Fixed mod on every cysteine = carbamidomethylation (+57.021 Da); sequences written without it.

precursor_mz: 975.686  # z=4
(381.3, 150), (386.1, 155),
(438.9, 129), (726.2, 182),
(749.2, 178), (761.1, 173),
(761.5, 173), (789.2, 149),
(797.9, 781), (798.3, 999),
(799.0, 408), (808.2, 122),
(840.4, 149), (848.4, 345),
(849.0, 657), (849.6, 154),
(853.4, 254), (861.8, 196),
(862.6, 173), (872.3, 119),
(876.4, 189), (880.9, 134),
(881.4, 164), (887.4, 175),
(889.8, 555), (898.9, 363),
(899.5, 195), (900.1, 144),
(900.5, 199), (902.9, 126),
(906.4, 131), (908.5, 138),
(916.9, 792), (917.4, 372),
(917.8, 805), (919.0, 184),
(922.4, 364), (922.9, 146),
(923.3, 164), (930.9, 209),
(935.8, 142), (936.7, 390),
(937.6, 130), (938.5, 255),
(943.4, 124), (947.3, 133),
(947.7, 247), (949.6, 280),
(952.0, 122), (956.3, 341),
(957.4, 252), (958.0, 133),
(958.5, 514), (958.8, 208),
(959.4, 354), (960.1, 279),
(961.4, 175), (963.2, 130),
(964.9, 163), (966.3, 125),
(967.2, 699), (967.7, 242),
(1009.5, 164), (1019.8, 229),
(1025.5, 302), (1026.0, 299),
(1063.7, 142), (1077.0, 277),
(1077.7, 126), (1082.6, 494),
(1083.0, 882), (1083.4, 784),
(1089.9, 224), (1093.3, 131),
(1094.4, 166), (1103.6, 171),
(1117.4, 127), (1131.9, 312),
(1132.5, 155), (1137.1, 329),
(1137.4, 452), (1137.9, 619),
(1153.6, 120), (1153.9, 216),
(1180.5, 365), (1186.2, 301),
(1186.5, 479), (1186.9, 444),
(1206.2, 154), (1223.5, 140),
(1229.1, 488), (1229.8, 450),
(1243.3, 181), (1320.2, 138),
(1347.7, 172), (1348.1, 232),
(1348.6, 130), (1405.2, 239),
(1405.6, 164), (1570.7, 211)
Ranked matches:
  NTEFYGDEHLGSTTNGNMVHTPATGNYDDSLETRR (99%)
Molecular formula: C162H243N49O62S | Bond coverage: 12 of 34
Interpreted peaks: 381.3 (y6++), 438.9 (y7++), 761.5 (y6), 797.9 (y14++), 848.4 (y15++), 876.4 (y7), 898.9 (y25+++), 936.7 (y26+++), 956.3 (b8), 957.4 (b8 isotope), 1025.5 (y28+++ or b19-H2O++), 1063.7 (y29+++), 1082.6 (y30+++), 1093.3 (b9), 1117.4 (y20++), 1137.1 (y31+++), 1153.6 (b21++), 1186.2 (y32+++), 1347.7 (y25++)

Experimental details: Organism: Arabidopsis thaliana. The sample: strain: Col-0; material: seedlings; time: 12 days growth; extract: Strep-Tactin affinity purification of TST-AGO1 complexes. The peptides come from proteins digested with trypsin. These are CID spectra acquired on Orbitrap Fusion. Fragments were measured at unit resolution, so match them within 0.5 m/z.